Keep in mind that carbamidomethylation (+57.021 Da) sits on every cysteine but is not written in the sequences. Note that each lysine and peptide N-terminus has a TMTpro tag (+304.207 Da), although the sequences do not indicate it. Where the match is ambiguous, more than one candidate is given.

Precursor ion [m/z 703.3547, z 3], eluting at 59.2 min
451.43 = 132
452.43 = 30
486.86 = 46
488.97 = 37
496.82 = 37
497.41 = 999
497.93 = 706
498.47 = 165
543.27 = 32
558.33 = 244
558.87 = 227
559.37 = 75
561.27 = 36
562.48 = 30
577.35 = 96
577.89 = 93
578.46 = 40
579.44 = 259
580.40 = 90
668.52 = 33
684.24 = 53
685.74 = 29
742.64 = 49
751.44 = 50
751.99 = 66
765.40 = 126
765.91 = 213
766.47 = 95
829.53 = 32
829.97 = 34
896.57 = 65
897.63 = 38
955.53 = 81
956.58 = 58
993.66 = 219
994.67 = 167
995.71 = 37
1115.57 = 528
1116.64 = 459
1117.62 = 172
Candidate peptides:
1) GSFACQCPPGYQK 99%
PTMs: only the fixed ones | Chemical formula: C80[13C]14H144N20[15N]4O26S2 | Explained intensity: 61% | From protein: EGF-containing fibulin-like extracellular matrix protein 1 (EFEMP1, Q12805) | Measured neutral mass: 2107.042 Da | Stretches of unproven order: G1-Q6, P9-G10
Identified fragments:
451.43: y1
452.43: y1 M+1
497.41: y6++
558.33: b7++
577.35: y7++
579.44: y2
580.40: y2 M+1
742.64: y3
765.40: b11++
829.53: b12++
896.57: y5
897.63: y5 M+1
955.53: b6
956.58: b6 M+1
993.66: y6
994.67: y6 M+1
1115.57: b7
1116.64: b7 M+1

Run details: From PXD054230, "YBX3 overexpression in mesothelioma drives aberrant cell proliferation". Material from Homo sapiens was analysed. The protease used was trypsin. How were the spectra acquired? On Orbitrap Fusion Lumos, using CID. Fragment m/z values are accurate only to about 0.5.